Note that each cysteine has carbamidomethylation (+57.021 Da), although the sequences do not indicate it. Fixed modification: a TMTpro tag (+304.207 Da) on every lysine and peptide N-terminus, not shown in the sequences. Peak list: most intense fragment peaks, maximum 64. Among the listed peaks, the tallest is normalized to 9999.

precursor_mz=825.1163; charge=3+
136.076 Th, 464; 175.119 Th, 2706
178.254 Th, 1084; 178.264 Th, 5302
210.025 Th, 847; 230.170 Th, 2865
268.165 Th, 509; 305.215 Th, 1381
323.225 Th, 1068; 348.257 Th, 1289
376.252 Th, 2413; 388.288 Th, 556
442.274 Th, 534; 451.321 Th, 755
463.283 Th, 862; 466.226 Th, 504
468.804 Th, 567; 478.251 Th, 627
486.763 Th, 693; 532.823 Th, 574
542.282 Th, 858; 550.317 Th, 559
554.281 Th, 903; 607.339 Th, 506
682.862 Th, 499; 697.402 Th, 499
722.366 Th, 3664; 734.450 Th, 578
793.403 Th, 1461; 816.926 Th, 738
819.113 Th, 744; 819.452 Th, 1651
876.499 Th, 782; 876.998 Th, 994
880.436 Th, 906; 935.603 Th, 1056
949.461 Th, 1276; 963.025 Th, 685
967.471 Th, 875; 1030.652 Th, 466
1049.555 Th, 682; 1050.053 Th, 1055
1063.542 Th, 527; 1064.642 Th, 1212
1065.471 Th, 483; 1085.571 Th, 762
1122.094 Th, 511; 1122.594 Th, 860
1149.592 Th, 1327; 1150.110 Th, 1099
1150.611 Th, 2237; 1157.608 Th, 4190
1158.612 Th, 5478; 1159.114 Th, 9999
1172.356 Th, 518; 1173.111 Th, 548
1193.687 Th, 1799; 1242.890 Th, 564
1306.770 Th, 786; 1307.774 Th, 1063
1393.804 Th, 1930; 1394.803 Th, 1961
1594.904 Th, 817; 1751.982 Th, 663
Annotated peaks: 175.119: y1 +R, 935.603: y5, 1064.642: y6 +E, 532.823: y6^2+, 1193.687: y7 +E, 1306.770: y8 +I, 1393.804: y9 +S, 697.402: y9^2+, 1751.982: y13, 876.499: y13^2+, 1049.555: y17^2+, 376.252: b1 +A, 463.283: b2 +S, 550.317: b3 +S, 607.339: b4 +G, 722.366: b5 +D, 793.403: b6 +A, 880.436: b7 +S, 967.471: b8 +S, 1150.110: b17^2+, 949.461: b8-H2O, 348.257: a1, 819.113: parent-H2O^3+, 819.452: parent-NH3^3+, 305.215: cleaved tag, 876.998: y13^2+ M+1, 1050.053: y17^2+ M+1, 1150.611: b17^2+ M+1, 1307.774: y8 M+1, 1394.803: y9 M+1
Interpretation: ASSGDASSLSIEETNKLR (almost certain)
Modified residues: only the fixed ones; Theoretical neutral mass: 2472.3317 Da; Error: -1.9 ppm; Share of listed intensity explained: 45%; Cleavages seen: 14 of 17; Protein's organism: Mus musculus; Residues the ladder does not order: T14-L17

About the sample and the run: organism=Mus musculus. Cleaved with trypsin. The spectra come from Orbitrap Fusion Lumos, and fragmentation was by HCD.